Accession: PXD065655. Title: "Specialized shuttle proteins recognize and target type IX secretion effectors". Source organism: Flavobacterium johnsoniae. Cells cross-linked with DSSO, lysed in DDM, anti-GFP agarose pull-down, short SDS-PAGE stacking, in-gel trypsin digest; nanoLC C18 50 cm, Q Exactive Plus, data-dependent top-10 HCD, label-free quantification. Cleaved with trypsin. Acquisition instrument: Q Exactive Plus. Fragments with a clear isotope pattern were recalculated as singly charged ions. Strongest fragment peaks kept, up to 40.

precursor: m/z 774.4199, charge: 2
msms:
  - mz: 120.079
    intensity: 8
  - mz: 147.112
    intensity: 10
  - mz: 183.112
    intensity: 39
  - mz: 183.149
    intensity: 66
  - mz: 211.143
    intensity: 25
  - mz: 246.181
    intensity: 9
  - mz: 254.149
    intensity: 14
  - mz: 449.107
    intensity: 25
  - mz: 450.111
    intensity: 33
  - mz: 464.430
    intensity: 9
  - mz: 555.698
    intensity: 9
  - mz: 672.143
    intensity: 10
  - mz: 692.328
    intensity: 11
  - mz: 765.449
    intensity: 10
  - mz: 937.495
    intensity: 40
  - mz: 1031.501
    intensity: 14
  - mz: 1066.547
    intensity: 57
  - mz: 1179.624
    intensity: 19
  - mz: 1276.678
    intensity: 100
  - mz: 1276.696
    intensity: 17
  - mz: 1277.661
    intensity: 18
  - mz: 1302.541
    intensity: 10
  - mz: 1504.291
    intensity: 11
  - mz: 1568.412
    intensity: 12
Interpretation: LSAPIEGN(deam)TGVYVVK
Confidence: high, 98%
Modified residues: deamidation on N8 | Molecular formula: C70H114N16O23 | Calculated mass: 1546.8243 Da | Mass error: +0.6 ppm | Observed mass: 1546.825 Da | Residues whose order the peaks leave open: L1-A3, G7-N8, T9-V13
Ion assignments:
- 147.112: y1
- 183.112: b2-18
- 183.149: int PI-28
- 211.143: int PI
- 246.181: y2
- 254.149: b3-18
- 765.449: y7
- 937.495: y9
- 1066.547: y10
- 1179.624: y11
- 1276.678: y12